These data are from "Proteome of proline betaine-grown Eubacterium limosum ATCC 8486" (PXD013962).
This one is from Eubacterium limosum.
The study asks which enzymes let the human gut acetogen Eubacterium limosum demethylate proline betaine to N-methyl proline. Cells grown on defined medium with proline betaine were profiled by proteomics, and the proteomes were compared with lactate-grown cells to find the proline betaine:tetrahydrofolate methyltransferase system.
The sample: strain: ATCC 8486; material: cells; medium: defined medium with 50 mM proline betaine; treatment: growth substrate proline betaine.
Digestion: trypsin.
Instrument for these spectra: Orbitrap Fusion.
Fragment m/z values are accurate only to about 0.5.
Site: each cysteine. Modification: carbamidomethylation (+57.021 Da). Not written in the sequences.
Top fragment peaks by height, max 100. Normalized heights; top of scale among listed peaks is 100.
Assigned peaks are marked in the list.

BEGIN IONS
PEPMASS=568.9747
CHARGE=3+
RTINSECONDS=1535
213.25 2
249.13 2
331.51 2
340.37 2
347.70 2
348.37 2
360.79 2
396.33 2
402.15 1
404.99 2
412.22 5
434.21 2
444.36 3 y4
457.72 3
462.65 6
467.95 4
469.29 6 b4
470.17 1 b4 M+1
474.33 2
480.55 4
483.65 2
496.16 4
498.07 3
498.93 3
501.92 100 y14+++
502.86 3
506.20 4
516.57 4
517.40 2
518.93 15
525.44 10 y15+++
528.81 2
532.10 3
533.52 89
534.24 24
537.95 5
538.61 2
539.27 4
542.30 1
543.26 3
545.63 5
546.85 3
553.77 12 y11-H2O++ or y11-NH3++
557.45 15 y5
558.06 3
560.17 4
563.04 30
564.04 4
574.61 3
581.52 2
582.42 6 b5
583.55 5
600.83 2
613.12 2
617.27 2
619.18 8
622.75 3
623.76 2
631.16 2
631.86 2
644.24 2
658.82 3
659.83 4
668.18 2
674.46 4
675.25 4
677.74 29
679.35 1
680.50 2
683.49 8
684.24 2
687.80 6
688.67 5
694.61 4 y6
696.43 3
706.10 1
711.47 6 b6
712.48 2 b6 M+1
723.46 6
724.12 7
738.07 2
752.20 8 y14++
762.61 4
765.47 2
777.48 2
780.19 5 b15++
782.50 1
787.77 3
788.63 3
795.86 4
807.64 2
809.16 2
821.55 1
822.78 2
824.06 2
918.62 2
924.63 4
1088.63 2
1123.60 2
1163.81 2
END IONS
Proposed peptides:
  MAHEIEATGAHILAIK, 0.99
Theoretical neutral mass: 1703.9029 Da
Cleavages seen: 9 of 15
Measured neutral mass: 1703.902 Da